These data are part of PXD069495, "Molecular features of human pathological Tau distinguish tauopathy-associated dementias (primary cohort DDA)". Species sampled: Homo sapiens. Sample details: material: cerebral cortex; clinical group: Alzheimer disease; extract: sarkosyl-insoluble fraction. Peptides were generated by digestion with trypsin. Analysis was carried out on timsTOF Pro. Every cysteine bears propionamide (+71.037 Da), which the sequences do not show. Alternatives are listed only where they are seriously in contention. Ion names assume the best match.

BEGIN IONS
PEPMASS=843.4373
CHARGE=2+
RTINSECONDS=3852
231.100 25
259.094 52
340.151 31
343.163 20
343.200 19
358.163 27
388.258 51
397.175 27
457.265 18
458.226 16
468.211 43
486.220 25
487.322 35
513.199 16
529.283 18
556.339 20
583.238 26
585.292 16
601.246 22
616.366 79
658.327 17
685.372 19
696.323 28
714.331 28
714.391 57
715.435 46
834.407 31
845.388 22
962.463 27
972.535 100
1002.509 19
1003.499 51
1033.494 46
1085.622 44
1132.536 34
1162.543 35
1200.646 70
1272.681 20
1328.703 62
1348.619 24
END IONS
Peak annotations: a2 231.100, b2 259.094, b3-H2O 340.151, int VGAD 343.163, b3 358.163, y3 388.258, b4-H2O 397.175, a5 458.226, b5-H2O 468.211, b5 486.220, y4 487.322, b6-H2O 583.238, b6 601.246, y5 616.366, b7-H2O 696.323, b7 714.331, y13²⁺ 714.391, y6 715.435, y8 972.535, y9 1085.622, y10 1200.646, y12 1328.703
Sequence: EEVGADLEQVEVLQK [0.99]
Chemical formula: C72H120N18O28
Calculated mass: 1684.8519 Da
Intensity explained: 67%
Backbone bonds with an ion: 9 of 14
From protein: Spectrin alpha chain, non-erythrocytic 1 (SPTAN1, Q13813)
Residues: 1117-1131
Termini: one end was not made by the enzyme